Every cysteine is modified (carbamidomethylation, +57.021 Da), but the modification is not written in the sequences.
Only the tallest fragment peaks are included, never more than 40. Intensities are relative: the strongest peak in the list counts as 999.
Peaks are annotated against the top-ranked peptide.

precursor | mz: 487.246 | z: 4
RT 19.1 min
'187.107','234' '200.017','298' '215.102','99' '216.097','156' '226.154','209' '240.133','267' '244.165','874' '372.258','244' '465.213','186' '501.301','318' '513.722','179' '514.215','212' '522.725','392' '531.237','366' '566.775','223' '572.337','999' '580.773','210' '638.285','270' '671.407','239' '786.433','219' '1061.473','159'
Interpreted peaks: [(187.11, "int. VD-CO"), (215.10, "int. VD"), (216.10, "int. TN"), (226.15, "y2-H2O"), (240.13, "b2-H2O"), (244.17, "y2"), (372.26, "y3"), (465.21, "b8-H2O 2+"), (501.30, "y4"), (522.73, "b9-NH3 2+"), (531.24, "b9 2+"), (572.34, "y5"), (580.77, "b10 2+"), (638.29, "b11 2+"), (671.41, "y6"), (786.43, "y7"), (1061.47, "b9")]
Proposed peptides:
#1 KESKDEETNVDVAEKPK (confidence 0.90)
Modifications: none
Calculated monoisotopic mass: 1944.9640 Da
Explained intensity: 86%
Organism: Bos taurus

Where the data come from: Taxonomy: Bos taurus. Digestion of the proteins employed trypsin. Instrument | Q Exactive.